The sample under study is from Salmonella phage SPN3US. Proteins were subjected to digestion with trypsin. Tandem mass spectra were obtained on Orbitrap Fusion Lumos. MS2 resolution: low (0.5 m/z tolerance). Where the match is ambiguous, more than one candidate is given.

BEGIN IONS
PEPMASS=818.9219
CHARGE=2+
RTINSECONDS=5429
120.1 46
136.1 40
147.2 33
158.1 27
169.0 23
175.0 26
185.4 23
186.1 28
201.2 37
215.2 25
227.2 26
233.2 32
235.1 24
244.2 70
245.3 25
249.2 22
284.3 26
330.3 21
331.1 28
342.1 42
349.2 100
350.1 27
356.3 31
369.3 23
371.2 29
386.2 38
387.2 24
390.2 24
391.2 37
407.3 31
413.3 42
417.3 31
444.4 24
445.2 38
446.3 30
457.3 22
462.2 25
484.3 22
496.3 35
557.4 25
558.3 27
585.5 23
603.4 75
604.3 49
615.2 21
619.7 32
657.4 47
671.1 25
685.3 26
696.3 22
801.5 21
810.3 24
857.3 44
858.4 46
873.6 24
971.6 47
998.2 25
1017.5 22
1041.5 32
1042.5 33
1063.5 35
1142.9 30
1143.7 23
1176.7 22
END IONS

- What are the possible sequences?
  1. QGYILQMSLPDFPK: firm

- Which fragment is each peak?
  120.1 is imm F, 136.1 is imm Y, 147.2 is y1, 158.1 is a2, 186.1 is b2, 227.2 is y2-NH3, 244.2 is y2, 331.1 is b3-H2O, 349.2 is b3, 350.1 is b3 isotope, 391.2 is y3, 444.4 is b4-H2O, 445.2 is b4-NH3, 462.2 is b4, 557.4 is b5-H2O, 558.3 is b5-NH3, 603.4 is y5, 1017.5 is b9-NH3

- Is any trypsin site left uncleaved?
  Count: 0.

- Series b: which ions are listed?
  b2, b3 and b4.